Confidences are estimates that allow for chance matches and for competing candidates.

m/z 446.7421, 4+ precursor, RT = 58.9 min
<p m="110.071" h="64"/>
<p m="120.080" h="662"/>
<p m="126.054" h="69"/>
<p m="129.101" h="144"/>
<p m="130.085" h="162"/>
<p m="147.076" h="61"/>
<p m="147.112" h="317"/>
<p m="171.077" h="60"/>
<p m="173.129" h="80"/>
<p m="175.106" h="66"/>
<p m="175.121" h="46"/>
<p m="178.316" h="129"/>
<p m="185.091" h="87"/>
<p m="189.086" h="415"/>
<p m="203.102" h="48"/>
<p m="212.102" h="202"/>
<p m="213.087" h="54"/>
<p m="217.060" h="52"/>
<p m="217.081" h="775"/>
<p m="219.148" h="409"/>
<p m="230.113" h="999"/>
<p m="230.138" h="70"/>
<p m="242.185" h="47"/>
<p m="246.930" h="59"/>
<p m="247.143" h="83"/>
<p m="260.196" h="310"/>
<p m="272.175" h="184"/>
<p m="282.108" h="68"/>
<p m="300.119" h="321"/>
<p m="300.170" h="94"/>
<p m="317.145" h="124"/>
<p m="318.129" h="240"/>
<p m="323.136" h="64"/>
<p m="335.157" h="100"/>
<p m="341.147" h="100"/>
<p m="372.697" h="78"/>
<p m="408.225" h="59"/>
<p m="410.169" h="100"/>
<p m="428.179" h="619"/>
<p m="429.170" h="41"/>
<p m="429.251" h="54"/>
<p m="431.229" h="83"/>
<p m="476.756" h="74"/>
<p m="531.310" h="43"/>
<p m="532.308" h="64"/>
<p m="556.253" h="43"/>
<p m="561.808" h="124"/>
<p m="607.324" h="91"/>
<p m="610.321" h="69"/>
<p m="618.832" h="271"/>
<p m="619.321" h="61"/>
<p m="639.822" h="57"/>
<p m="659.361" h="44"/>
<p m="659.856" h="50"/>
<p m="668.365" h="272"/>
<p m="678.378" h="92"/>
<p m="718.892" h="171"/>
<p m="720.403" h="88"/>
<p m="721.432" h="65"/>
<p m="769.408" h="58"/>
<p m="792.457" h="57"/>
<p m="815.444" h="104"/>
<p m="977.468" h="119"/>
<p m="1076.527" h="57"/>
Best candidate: FVTTVNGLHHFGVDLK (prob. 0.99)
Modifications: none | Calculated monoisotopic mass: 1782.9417 Da | Precursor error: -1.3 ppm | Share of listed intensity explained: 38% | Bond coverage: 11 of 15 | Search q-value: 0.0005 | Measured neutral mass: 1782.939 Da
Ions assigned: H immonium = 110.071, F immonium = 120.080, y1-18 = 129.101, y1-17 = 130.085, y1 = 147.112, a2 = 219.148, y2-18 = 242.185, b2 = 247.143, y2 = 260.196, y7^2 = 408.225, b4-18 = 431.229, y8^2 = 476.756, y5 = 531.310, y10^2 = 561.808, y11-17^2 = 610.321, y11^2 = 618.832, y12-18^2 = 659.361, y12-17^2 = 659.856, y12^2 = 668.365, y6 = 678.378, y13^2 = 718.892, y14^2 = 769.408, y7 = 815.444

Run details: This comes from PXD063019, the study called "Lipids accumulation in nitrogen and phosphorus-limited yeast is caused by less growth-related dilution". Organisms in this study: Yarrowia lipolytica and Rhodotorula toruloides. Experimental condition: strain: IFO0880; material: cells; method: label-free data-dependent acquisition, Orbitrap Fusion Lumos. Proteins were proteolysed with trypsin. Fragmentation = HCD.